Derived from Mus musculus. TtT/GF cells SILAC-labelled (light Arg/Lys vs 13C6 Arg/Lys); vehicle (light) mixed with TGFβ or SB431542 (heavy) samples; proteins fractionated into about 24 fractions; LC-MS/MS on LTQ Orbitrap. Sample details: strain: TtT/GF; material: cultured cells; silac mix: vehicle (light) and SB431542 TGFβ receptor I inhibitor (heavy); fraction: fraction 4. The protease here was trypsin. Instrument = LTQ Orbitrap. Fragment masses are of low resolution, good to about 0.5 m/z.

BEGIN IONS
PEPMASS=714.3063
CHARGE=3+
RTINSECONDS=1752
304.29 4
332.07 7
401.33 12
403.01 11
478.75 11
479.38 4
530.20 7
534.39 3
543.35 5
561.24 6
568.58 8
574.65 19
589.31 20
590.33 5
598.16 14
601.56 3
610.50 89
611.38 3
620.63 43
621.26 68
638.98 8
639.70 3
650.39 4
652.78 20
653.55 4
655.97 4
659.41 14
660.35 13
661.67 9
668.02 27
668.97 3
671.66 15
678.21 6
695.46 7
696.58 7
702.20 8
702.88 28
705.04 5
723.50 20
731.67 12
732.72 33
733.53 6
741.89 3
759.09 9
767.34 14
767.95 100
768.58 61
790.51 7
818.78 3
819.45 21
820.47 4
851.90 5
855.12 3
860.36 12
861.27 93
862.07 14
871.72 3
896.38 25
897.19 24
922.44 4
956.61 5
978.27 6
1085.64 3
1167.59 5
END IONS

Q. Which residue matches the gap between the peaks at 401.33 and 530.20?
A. The residue matching the gap of 128.87 is glutamate (E), residue mass 129.04.

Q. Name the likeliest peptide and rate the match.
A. {"EGYAWAEDK[+6.0201]EHC[+57.0215]EEYGR[+6.0201]": "high, 99%"}

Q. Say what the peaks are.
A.
y3 401.33
y4 530.20
y5 659.41
y6 819.45
y7 956.61
y7²⁺ 478.75
y8 1085.64
y8²⁺ 543.35
y9²⁺ 610.50
y10²⁺ 668.02
y11²⁺ 732.72
y12²⁺ 767.95
y13²⁺ 861.27
y13³⁺ 574.65
y14²⁺ 896.38
y14³⁺ 598.16
y15²⁺ 978.27
y16³⁺ 671.66
b6 678.21
b8 922.44
b11²⁺ 661.67
b12²⁺ 741.89
y11-H2O²⁺ 723.50
y12-H2O²⁺ 759.09
b5-H2O 589.31
b10-H2O 1167.59
b11-H2O²⁺ or y15³⁺ 652.78
b5-H2O isotope 590.33
y6 isotope 820.47